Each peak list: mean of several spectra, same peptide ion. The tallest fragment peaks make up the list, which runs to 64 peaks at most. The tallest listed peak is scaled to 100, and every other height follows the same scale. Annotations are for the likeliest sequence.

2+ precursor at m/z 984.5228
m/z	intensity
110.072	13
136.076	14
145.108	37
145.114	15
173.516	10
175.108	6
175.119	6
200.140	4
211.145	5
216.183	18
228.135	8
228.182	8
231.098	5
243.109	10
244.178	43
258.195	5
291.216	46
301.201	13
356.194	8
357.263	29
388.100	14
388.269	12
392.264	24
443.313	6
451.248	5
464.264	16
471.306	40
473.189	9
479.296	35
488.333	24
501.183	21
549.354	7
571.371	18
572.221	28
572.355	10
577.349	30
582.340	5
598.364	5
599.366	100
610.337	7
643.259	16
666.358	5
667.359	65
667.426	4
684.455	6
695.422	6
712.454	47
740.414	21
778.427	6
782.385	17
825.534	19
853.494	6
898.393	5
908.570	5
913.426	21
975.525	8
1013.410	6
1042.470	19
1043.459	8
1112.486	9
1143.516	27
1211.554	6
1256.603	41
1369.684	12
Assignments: whole tag (145.108), internal-IN-CO (200.140), a1 (216.183), internal-IN (228.135), internal-TE (231.098), internal-NQ (243.109), b1 (244.178), y1 (291.216), internal-INQ (356.194), b2 (357.263), y2 (392.264), a3 (443.313), b3 (471.306), y3 (479.296), a4 (571.371), b4-NH3 (582.340), b4 (599.366), y4 (610.337), y5 (667.359), a5 (684.455), b5-NH3 (695.422), b5 (712.454), y6 (782.385), b6 (825.534), b7-H2O (908.570), y7 (913.426), parent-H2O^2 (975.525), y8 (1042.470), y8 13C (1043.459), y9 (1143.516), y10 (1256.603), y11 (1369.684)
Interpretation: [iTRAQ4plex]-VINQILTEMDGMSTK[iTRAQ4plex] [99%]
Modifications: an iTRAQ 4-plex tag on the N-terminus and an iTRAQ 4-plex tag on K15; Elemental formula: C78[13C]6H146N20[15N]2O27S2; Calculated monoisotopic mass: 1967.0311 Da; Matched intensity: 67%; Residues the ladder does not order: none

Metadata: Derived from Plasmodium falciparum. How were the ions fragmented? By HCD.